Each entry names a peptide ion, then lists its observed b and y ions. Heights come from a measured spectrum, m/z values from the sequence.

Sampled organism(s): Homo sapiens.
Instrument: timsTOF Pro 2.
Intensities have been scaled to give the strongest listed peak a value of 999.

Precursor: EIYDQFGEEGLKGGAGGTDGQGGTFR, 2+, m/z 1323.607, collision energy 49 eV
```
[722.358:999] = y7
[1237.556:379] = y14
[1281.563:827] = b11
[1594.738:723] = b15
[1664.799:758] = y18
```

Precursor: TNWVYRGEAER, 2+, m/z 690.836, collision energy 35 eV
```
[375.199:999] = y3
[402.177:472] = b3
[501.246:944] = b4
[504.241:745] = y4
[561.263:400] = y5
[664.309:236] = b5
[820.410:527] = b6
[880.427:509] = y7
[1006.474:890] = b8
[1077.511:745] = b9
[1206.554:618] = b10
```

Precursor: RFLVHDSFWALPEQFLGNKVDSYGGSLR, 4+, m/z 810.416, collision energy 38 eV
```
[327.198:134] = b5^2
[384.711:779] = b6^2
[428.227:292] = b7^2
[626.818:548] = y12^2
[630.320:512] = b10^2
[739.373:341] = y7
[768.415:244] = b6
[820.923:280] = y15^2
[854.400:621] = y8
[933.971:292] = y17^2
[953.469:426] = y9
[990.513:280] = y18^2
[1002.516:122] = b8
[1026.031:999] = y19^2
[1119.071:122] = y20^2
[1192.605:122] = y21^2
[1252.628:353] = y12
[1372.716:122] = b11
```

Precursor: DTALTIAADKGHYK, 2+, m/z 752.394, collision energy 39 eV
```
[288.119:333] = b3
[310.176:420] = y2
[401.203:999] = b4
[502.251:420] = b5
[504.257:348] = y4
[615.335:376] = b6
[632.352:159] = y5
[686.372:608] = b7
[747.378:536] = y6
[818.416:666] = y7
[889.453:666] = y8
[1002.537:405] = y9
[1057.552:405] = b11
[1103.584:666] = y10
[1216.668:304] = y11
[1287.706:145] = y12
```

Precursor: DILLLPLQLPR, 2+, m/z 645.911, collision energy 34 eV
```
[229.118:730] = b2
[342.202:922] = b3
[385.256:845] = y3
[455.286:692] = b4
[723.451:980] = y6
[836.535:999] = y7
[1062.703:192] = y9
```

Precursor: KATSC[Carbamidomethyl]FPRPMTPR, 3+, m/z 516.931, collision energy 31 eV
```
[272.172:76] = y2
[373.219:65] = y3
[427.737:344] = y7^2
[501.271:246] = y8^2
[504.260:147] = y4
[581.286:317] = y9^2
[601.313:273] = y5
[624.802:213] = y10^2
[675.326:999] = y11^2
[710.845:742] = y12^2
[757.414:251] = y6
[1176.565:131] = b10
```

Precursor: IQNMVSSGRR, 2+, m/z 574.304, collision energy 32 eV
```
[242.150:734] = b2
[356.193:873] = b3
[562.306:999] = y5
[661.374:759] = y6
[792.414:619] = y7
[973.488:443] = b9
```

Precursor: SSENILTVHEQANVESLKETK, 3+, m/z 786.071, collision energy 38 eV
```
[248.160:493] = y2
[304.114:661] = b3
[377.203:830] = y3
[418.157:688] = b4
[505.298:934] = y4
[524.288:402] = y9^2
[531.241:324] = b5
[559.806:597] = y10^2
[618.382:415] = y5
[623.836:428] = y11^2
[655.323:818] = b12^2
[688.357:636] = y12^2
[705.414:415] = y6
[712.344:480] = b13^2
[745.373:130] = b7
[756.886:999] = y13^2
[806.420:363] = y14^2
[834.457:623] = y7
[856.944:545] = y15^2
[913.486:753] = y16^2
[933.525:999] = y8
[970.028:623] = y17^2
[981.500:545] = b9
[1027.050:661] = y18^2
[1047.568:765] = y9
[1055.027:960] = b19^2
[1091.571:156] = y19^2
[1105.550:376] = b20^2
[1118.605:571] = y10
[1135.087:324] = y20^2
[1238.601:298] = b11
[1246.664:143] = y11
[1309.638:454] = b12
[1375.706:272] = y12
[1512.765:428] = y13
```

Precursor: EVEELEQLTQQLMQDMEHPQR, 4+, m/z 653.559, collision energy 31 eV
```
[358.161:418] = b3
[400.230:558] = y3
[487.203:380] = b4
[520.733:263] = y8^2
[537.289:85] = y4
[586.253:999] = y9^2
[600.288:178] = b5
[642.795:387] = y10^2
[666.332:349] = y5
[706.824:318] = y11^2
[729.330:85] = b6
[770.853:341] = y12^2
[797.372:426] = y6
[821.377:349] = y13^2
[857.389:124] = b7
[912.399:201] = y7
[1040.458:418] = y8
[1071.521:201] = b9
[1171.498:108] = y9
```

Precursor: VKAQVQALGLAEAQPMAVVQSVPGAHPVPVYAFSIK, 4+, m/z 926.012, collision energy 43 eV
```
[494.297:95] = y4
[526.335:685] = b5
[540.332:628] = b11^2
[565.334:114] = y5
[640.372:419] = b13^2
[654.393:428] = b6
[725.430:95] = b7
[741.909:419] = y14^2
[838.515:190] = b8
[895.536:95] = b9
[898.988:371] = y17^2
[948.523:409] = y18^2
[998.057:352] = y19^2
[1008.620:228] = b10
[1033.575:999] = y20^2
[1079.657:105] = b11
[1099.096:419] = y21^2
[1120.640:114] = y10
[1147.622:361] = y22^2
[1158.641:238] = b23^2
[1279.737:533] = b13
[1385.758:228] = y13
[1482.810:95] = y14
```

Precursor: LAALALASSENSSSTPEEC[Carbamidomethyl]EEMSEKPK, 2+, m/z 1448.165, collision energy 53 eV
```
[372.261:999] = y3
[553.371:472] = b6
[1137.491:200] = y9
[1403.701:618] = b15
[1492.629:708] = y12
```

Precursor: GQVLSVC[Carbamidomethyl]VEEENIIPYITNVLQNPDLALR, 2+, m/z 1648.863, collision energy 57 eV
```
[584.340:410] = b6
[684.404:213] = y6
[744.371:180] = b7
[798.447:999] = y7
[926.505:197] = y8
[1039.589:328] = y9
[1344.610:410] = b12
[1353.749:557] = y12
[1570.778:229] = b14
```

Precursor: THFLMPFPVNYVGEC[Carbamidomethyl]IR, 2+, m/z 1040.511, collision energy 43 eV
```
[239.114:173] = b2
[386.182:652] = b3
[499.266:660] = b4
[630.307:999] = b5
[727.360:182] = b6
[874.428:223] = b7
[896.429:363] = y7
[1353.662:314] = y11
[1450.715:289] = y12
[1581.755:165] = y13
[1694.839:322] = y14
```